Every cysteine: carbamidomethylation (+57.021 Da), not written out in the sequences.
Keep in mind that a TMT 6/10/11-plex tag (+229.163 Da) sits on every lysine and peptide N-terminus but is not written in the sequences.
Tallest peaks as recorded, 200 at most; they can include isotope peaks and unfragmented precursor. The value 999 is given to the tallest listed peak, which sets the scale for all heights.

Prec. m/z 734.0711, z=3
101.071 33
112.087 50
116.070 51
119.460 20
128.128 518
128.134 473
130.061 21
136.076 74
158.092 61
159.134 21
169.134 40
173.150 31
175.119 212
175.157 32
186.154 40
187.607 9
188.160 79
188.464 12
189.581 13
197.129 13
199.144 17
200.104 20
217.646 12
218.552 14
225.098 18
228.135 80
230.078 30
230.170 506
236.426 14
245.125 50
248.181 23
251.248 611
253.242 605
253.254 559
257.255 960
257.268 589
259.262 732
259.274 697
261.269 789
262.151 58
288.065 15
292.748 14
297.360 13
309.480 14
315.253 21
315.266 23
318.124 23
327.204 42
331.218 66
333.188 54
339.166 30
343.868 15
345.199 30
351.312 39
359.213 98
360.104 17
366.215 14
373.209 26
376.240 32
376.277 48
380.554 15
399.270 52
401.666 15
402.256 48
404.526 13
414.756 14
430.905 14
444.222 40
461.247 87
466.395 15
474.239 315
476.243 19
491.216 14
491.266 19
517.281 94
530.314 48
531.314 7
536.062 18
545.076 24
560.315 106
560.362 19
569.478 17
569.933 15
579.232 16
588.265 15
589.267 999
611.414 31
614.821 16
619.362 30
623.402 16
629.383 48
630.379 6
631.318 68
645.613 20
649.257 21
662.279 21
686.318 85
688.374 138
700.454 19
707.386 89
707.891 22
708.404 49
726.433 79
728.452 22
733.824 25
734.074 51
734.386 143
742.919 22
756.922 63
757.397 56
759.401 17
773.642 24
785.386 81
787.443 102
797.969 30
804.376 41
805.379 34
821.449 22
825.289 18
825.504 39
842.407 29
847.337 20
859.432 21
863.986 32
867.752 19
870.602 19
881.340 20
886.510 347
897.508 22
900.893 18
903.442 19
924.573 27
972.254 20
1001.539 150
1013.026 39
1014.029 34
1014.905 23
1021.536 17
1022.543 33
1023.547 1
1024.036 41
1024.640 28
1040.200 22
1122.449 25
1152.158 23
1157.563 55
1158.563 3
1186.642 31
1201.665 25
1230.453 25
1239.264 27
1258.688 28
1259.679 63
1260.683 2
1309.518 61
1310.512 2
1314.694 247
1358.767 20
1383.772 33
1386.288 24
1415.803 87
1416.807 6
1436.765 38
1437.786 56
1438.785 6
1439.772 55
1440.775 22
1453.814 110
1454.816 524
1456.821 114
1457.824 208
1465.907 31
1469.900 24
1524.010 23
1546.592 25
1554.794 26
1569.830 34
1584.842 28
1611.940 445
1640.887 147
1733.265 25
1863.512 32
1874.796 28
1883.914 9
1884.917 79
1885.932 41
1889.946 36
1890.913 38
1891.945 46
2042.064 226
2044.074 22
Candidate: EDDPVGKDVVQVQASR 99%
Modifications: only the fixed ones | Error: +0.6 ppm | Matched intensity: 36% | Backbone bonds with an ion: 15 of 15 | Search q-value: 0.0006 | Protein: Protocadherin Fat 4 (MGAL_10B040811, A0A8B6CNR6) | Location: 1759-1774 | Organism: Mytilus galloprovincialis | Precursor neutral mass: 2199.191 Da | Order not fixed by the main ion series: none
Identified fragments:
175.119 y1
262.151 y2
333.188 y3
461.247 y4
560.315 y5
688.374 y6
787.443 y7
886.510 y8
1001.539 y9
1611.940 y13
863.986 y14²⁺
359.213 b1
474.239 b2
589.267 b3
686.318 b4
785.386 b5
842.407 b6
1314.694 b8
707.386 b9²⁺
756.922 b10²⁺
1640.887 b11
158.092 y1-NH3
245.125 y2-NH3
444.222 y4-NH3
331.218 a1
757.397 a5
734.074 parent³⁺
327.204 VVQ internal
530.314 GKD internal
629.383 VGKD internal
726.433 PVGKD internal
825.504 PVGKDV internal
101.071 immonium Q
112.087 immonium R-NH3
230.170 tag ion
128.128 reporter ion
128.134 reporter ion
531.314 GKD internal iso1
707.891 b9²⁺ iso1

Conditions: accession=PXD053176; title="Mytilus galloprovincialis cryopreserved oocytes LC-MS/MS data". The sample material stems from Mytilus galloprovincialis. Sample conditions: material: oocytes; multiplexed conditions: seawater control, DMSO 1.5 M, ethylene glycol 1.5 M, each cryoprotectant with flash freezing or monitored slow freezing; fraction: 2. Cleavage enzyme: trypsin. Spectra were acquired on LTQ Orbitrap Elite.